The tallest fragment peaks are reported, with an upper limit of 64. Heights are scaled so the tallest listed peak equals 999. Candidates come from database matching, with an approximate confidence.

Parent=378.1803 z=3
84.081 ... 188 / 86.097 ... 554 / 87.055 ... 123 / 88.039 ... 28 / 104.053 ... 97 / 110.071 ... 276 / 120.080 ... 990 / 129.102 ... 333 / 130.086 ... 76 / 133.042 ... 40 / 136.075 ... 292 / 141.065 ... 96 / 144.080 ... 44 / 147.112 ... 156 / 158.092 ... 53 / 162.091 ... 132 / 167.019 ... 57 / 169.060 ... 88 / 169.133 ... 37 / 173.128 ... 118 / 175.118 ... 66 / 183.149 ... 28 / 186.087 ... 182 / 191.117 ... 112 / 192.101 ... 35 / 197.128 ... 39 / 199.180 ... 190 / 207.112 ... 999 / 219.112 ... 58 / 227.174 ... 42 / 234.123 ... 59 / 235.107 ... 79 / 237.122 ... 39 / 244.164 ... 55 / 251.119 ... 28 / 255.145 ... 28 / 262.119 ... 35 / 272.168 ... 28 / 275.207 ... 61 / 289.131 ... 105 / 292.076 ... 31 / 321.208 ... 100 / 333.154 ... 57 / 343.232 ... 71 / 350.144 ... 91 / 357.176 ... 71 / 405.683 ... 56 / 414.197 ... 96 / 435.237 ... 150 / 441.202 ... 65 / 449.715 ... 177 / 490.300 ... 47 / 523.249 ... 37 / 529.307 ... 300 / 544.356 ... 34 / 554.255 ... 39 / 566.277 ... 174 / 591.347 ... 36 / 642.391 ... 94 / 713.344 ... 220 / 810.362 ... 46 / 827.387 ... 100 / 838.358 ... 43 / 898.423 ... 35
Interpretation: SFANFMC[Carbamidomethyl]KK, 99%
Modified residues: carbamidomethylation on C7
Elemental formula: C50H77N13O13S2
Bond coverage: 8 of 8
Protein: Corepressor interacting with RBPJ 1 (Cir1, Q9DA19)
Residues whose order the peaks leave open: none
Peaks accounted for: Imm-K-NH3 at 84.081 | Imm-N at 87.055 | Imm-M at 104.053 | Imm-F at 120.080 | y1-H2O at 129.102 | y1-NH3 at 130.086 | Imm-C(cam) at 133.042 | y1 at 147.112 | AN-CO internal at 158.092 | AN internal at 186.087 | FA-CO internal at 191.117 | a2 at 207.112 | FA internal at 219.112 | NF-CO internal at 234.123 | b2 at 235.107 | NF internal at 262.119 | y2 at 275.207 | C[Carbamidomethyl]K internal at 289.131 | MC[Carbamidomethyl] internal at 292.076 | FAN internal at 333.154 | y5^2 at 357.176 | y6-NH3^2 at 405.683 | y6^2 at 414.197 | y3 at 435.237 | y7-NH3^2 at 441.202 | y7^2 at 449.715 | y8^2 at 523.249 | y4 at 566.277 | y5 at 713.344 | y6-NH3 at 810.362 | y6 at 827.387 | y7 at 898.423

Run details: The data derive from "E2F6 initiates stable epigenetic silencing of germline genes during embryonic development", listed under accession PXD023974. Source species: Mus musculus. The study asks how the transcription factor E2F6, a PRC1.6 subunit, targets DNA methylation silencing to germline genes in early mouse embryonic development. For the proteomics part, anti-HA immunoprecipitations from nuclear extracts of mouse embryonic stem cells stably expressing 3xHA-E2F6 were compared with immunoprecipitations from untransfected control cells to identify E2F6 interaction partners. Sample conditions: strain: E14TG2a embryonic stem cells; material: nuclear extract; genotype: control (no tagged E2F6); treatment: anti-HA immunoprecipitation. Mass spectrometer used: Q Exactive Plus.